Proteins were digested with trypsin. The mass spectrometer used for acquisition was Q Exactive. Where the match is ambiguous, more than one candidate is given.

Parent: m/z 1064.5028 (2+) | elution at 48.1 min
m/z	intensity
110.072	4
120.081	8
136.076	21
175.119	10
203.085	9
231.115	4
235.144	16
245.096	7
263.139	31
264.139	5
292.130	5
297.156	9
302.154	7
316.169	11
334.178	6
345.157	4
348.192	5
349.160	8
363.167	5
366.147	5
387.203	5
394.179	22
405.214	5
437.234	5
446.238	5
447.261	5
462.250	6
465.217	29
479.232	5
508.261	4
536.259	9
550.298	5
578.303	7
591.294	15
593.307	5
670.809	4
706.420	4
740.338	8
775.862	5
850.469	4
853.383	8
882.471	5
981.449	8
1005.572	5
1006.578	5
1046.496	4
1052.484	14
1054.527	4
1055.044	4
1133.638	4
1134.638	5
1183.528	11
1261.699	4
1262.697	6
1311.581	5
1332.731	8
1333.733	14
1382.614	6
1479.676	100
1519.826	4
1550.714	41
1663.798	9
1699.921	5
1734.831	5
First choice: YVMAIAPAQMAQFDEIC(pam)R
How sure: 99%
Modified residues: propionamide on C17
Formula: C93H146N24O27S3
Error: -1.9 ppm
Intensity explained: 68%
Labelled peaks:
- F immonium, 120.081
- Y immonium, 136.076
- y1, 175.119
- int(MA), 203.085
- int(VM), 231.115
- a2, 235.144
- b2, 263.139
- int(PAQ), 297.156
- int(VMA), 302.154
- int(MAI), 316.169
- b3, 394.179
- y3, 462.250
- b4, 465.217
- b5, 578.303
- y4, 591.294
- y12^2, 740.338
- y13^2, 775.862
- y6, 853.383
- y7, 981.449
- y8, 1052.484
- y9, 1183.528
- y10, 1311.581
- y11, 1382.614
- y12, 1479.676
- y13, 1550.714
- y14, 1663.798
- y15, 1734.831
Another precursor seems to contribute: QYAPM(ox)SVAQQSLVLFAAER, charge 2, m/z 1063.04; its peaks: b2 292.130, b3 363.167, y4 446.238, y5 593.307, y9 1005.572, y10 1133.638, y11 1261.699, y12 1332.731